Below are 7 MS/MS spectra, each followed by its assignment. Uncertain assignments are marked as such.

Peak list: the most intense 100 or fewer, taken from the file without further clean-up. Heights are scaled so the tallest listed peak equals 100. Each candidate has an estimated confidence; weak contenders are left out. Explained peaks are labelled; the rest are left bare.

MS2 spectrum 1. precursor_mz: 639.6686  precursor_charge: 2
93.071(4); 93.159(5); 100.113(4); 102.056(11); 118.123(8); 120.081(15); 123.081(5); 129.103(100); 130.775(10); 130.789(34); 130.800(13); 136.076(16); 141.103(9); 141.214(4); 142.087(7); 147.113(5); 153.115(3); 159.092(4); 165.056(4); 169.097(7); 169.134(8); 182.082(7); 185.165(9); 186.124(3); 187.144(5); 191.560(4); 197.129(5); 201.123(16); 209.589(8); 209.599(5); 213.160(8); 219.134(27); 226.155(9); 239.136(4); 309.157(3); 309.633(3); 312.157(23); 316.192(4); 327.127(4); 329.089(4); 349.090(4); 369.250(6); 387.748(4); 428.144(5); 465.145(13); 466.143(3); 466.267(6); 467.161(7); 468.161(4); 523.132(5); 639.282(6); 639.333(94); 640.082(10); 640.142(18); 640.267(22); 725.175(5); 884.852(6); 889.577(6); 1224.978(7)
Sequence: no confident match

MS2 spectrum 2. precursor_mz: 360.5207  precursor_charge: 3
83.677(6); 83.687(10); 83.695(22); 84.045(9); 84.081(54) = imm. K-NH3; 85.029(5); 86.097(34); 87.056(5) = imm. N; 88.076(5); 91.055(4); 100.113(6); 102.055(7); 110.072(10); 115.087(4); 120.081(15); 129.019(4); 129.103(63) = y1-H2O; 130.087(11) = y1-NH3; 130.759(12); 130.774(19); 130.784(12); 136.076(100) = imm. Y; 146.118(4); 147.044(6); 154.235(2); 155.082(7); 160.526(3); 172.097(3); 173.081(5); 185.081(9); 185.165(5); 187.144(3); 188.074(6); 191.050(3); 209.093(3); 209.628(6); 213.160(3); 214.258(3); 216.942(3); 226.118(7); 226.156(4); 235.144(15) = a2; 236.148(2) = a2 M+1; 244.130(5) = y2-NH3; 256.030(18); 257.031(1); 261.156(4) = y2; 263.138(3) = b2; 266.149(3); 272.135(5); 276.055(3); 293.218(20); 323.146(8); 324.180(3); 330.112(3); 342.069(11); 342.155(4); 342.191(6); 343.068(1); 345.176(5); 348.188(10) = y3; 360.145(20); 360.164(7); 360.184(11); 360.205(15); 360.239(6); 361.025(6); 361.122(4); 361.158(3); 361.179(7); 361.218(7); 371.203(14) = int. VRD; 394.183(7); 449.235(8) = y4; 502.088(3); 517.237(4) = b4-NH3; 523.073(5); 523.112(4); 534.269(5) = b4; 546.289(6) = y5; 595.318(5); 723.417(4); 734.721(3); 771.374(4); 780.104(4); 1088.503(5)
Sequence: YVRDPTSNK
Estimated probability: 95%
Formula: C46H74N14O16 | Matched intensity: 39% | Cleavages seen: 5 of 8 | Protein match: Tyrosine-protein kinase Lyn (LYN, P07948) | Location: 32-40 | Order taken from the database: Y1-V2, R3-D4, N8-K9

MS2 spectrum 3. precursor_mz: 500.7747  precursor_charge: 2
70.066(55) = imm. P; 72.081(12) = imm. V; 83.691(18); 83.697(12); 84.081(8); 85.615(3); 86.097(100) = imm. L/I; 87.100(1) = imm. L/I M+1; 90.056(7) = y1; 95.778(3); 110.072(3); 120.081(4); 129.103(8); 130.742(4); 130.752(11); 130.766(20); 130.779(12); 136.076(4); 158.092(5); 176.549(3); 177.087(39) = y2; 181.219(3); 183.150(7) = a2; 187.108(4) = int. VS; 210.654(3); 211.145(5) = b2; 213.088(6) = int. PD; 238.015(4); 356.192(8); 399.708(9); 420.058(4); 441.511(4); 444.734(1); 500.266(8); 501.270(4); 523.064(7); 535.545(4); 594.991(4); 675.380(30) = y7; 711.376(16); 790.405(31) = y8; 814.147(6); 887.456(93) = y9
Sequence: IPDGRVSVSA
Estimated probability: 80%

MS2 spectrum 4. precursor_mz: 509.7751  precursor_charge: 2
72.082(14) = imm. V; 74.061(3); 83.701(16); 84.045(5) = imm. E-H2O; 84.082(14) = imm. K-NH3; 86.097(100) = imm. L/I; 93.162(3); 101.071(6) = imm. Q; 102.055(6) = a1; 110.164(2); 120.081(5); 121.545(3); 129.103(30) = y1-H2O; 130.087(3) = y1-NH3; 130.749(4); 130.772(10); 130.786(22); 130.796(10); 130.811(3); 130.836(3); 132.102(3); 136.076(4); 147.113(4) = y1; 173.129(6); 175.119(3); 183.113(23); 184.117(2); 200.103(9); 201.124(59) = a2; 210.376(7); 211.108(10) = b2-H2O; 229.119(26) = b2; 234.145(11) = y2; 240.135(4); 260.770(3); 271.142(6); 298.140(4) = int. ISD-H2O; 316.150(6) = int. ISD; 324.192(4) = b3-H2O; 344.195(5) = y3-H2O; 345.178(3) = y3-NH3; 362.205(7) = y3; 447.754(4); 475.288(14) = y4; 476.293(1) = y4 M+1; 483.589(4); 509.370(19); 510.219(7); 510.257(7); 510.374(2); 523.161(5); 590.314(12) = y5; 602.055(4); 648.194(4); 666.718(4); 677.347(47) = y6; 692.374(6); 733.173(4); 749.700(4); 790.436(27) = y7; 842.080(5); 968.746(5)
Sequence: EVISDLQSK
Estimated probability: 90%
Lower-ranked matches: EVLDSLQSK - 5%
More than one sequence is compatible with the scan.
Formula: C43H75N11O17 | Matched intensity: 64% | Cleavages seen: 7 of 8 | Protein match: DNA repair protein RAD50 (RAD50, Q92878) | Location: 696-704 | Order taken from the database: E1-V2

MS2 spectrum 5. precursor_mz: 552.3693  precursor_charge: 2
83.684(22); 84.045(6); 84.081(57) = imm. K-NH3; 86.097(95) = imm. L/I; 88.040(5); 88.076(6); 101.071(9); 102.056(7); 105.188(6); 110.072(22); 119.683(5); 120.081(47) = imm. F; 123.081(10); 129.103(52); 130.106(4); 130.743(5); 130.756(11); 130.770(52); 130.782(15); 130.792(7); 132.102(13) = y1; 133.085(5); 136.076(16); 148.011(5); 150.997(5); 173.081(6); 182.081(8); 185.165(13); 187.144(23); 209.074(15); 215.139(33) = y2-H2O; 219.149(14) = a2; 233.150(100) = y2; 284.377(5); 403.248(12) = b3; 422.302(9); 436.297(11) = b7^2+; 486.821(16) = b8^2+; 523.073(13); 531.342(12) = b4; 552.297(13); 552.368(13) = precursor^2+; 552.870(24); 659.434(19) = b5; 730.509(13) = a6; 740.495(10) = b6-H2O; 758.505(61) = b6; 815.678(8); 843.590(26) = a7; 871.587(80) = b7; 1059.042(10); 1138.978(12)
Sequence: FVRKKVITI
Estimated probability: 95%
Formula: C53H94N14O11 | Matched intensity: 59% | Cleavages seen: 6 of 8 | Protein match: Myeloid cell nuclear differentiation antigen (MNDA, P41218) | Location: 260-268 | Order taken from the database: F1-R3

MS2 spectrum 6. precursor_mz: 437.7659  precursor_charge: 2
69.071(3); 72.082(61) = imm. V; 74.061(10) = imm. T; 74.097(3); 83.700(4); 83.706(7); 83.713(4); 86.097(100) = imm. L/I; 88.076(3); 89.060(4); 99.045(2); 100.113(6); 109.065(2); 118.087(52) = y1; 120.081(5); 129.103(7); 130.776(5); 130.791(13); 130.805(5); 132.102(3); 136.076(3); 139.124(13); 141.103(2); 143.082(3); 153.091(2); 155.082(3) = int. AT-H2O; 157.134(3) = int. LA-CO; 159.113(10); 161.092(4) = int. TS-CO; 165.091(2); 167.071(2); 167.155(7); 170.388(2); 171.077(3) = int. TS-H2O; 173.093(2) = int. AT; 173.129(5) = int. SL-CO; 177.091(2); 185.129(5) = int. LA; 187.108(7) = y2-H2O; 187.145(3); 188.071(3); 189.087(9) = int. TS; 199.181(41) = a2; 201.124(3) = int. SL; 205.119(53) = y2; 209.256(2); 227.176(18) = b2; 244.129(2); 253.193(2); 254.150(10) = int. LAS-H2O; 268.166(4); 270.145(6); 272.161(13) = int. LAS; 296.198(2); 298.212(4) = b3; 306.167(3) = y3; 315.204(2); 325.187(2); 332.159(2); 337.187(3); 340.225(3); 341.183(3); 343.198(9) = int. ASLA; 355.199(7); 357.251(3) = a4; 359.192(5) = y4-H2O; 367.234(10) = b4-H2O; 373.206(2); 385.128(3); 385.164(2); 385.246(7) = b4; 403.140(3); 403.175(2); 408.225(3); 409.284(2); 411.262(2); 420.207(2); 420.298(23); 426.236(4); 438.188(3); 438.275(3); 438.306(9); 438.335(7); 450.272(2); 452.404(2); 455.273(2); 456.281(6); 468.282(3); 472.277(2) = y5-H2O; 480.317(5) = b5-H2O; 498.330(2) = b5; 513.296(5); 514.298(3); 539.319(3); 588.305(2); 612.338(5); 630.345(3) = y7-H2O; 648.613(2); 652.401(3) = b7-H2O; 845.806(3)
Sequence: ILASLATSV
Estimated probability: 95%
Formula: C39H71N9O13 | Matched intensity: 62% | Cleavages seen: 7 of 8 | Protein match: Gamma-tubulin complex component 2 (TUBGCP2, Q9BSJ2) | Location: 337-345 | Order taken from the database: none

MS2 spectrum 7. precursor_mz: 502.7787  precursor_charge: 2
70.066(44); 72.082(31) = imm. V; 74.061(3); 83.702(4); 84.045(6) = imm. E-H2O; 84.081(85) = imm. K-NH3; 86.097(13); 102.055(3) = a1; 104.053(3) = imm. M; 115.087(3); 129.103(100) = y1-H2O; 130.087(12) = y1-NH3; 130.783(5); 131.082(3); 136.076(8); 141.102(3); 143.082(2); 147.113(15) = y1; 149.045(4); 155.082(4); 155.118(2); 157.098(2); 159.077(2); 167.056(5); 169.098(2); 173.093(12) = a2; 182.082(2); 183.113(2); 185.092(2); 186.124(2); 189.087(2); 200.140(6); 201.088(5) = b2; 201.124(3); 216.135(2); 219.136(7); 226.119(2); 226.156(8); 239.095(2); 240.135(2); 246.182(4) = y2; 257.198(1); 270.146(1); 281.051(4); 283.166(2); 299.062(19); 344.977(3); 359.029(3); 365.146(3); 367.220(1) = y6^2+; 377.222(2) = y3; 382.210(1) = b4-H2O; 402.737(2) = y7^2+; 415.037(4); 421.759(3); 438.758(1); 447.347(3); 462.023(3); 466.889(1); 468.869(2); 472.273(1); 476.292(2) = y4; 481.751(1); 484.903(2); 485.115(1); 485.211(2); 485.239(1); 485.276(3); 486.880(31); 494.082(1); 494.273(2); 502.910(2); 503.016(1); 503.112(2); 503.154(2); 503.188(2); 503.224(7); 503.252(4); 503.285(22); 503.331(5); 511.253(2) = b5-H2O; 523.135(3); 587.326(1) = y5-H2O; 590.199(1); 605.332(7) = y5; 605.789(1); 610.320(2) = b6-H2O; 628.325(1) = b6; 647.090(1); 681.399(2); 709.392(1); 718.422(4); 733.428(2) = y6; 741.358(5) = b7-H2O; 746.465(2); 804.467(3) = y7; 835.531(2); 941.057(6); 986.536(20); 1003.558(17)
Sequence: EAAKEVMVK
Estimated probability: 90%
Formula: C43H77N11O14S | Matched intensity: 46% | Cleavages seen: 7 of 8 | Protein match: SH2 domain-containing protein 3C (SH2D3C, Q8N5H7) | Location: 118-126 | Order taken from the database: E1-A2

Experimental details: Sample: Homo sapiens. These are peptides measured without any protease digest. Source instrument: Q Exactive HF.